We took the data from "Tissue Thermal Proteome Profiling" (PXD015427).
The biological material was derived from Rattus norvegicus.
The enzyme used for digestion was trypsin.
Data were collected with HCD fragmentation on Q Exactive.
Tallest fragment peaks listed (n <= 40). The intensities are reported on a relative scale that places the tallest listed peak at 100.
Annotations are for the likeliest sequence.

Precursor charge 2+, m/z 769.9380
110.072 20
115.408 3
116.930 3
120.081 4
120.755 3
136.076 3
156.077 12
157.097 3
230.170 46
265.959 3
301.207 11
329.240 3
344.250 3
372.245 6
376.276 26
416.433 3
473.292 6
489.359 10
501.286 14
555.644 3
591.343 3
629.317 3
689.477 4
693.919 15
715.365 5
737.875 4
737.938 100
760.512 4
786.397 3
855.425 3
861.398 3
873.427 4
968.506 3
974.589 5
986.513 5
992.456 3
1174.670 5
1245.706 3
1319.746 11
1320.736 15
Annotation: 376.276 = y1, 489.359 = y2, 689.477 = y4, 760.512 = y5, 301.207 = b1, 372.245 = b2, 501.286 = b3, 974.589 = y7-CH4SO, 1174.670 = y9-CH4SO, 715.365 = b5-CH4SO, 786.397 = b6-CH4SO, 873.427 = b7-CH4SO, 986.513 = b8-CH4SO, 344.250 = a2, 473.292 = a3, 737.938 = precursor-CH4SO++, 230.170 = cleaved tag
ID: [TMT6plex]-AAEMM[Oxidation]ASLLK[TMT6plex], probability 50%; else [TMT6plex]-AAEM[Oxidation]MASLLK[TMT6plex], probability 50%
Source protein: Kinesin-1 heavy chain (Kif5b, Q2PQA9) | Protein positions: 551-560 | Taxon: Rattus norvegicus | Observed mass: 1537.861 Da